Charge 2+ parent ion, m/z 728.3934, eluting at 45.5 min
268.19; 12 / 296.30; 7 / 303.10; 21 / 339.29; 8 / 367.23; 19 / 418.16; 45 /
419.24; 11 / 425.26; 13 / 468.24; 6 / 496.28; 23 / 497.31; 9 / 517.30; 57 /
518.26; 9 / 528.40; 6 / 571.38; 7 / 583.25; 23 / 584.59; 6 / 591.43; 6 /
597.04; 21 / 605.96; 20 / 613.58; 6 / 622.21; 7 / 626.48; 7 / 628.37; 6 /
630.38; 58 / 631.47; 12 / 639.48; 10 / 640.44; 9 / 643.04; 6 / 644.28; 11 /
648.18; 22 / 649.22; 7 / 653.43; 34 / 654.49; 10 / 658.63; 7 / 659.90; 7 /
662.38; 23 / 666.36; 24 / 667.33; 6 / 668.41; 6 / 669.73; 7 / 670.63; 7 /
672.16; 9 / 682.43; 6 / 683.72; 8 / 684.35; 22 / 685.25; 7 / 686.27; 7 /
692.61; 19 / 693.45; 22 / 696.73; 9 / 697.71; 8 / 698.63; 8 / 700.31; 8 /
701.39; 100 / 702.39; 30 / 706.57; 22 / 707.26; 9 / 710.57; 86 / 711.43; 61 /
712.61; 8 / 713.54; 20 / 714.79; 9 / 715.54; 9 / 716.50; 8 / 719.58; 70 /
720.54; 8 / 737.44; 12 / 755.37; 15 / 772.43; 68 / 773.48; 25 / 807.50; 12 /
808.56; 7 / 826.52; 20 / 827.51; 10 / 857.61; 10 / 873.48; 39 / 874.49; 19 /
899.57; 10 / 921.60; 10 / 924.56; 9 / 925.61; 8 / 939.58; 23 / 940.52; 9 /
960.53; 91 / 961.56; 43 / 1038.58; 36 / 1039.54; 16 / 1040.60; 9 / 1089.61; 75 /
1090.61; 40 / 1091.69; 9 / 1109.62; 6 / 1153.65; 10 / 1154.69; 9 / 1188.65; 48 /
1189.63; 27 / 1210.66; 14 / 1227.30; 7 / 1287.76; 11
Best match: APVVESTAALVDAGR (prob. 99%)
Precursor error: -0.5 ppm
Explained intensity: 63%
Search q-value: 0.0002
Order not shown by the fragments: A1-P2, A13-R15
Assignments: 268.19: b3 | 303.10: y3 | 339.29: a4 | 367.23: b4 | 418.16: y4 | 419.24: y4 isotope | 468.24: a5 | 496.28: b5 | 497.31: b5 isotope | 517.30: y5 | 518.26: y5 isotope | 583.25: b6 | 630.38: y6 | 631.47: y6 isotope | 666.36: b7-H2O | 684.35: b7 | 685.25: b7 isotope | 701.39: y7 | 702.39: y7 isotope | 719.58: p-H2O 2+ | 737.44: b8-H2O | 755.37: b8 | 772.43: y8 | 773.48: y8 isotope | 826.52: b9 | 827.51: b9 isotope | 873.48: y9 | 874.49: y9 isotope | 921.60: b10-H2O | 939.58: b10 | 940.52: b10 isotope | 960.53: y10 | 961.56: y10 isotope | 1038.58: b11 | 1039.54: b11 isotope | 1089.61: y11 | 1090.61: y11 isotope | 1153.65: b12 | 1154.69: b12 isotope | 1188.65: y12 | 1189.63: y12 isotope | 1287.76: y13

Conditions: Sample: Haloferax volcanii. The sample: strain: H66; genotype: wild type; material: cells; extract: cytosolic fraction; medium: Hv-Ca medium with uracil; time: exponential phase (OD650 0.6-0.74). The digest was prepared with trypsin. The peptide ions were fragmented by CID; the mass spectrometer was LTQ Orbitrap Velos. Fragments were measured at unit resolution, so match them within 0.5 m/z.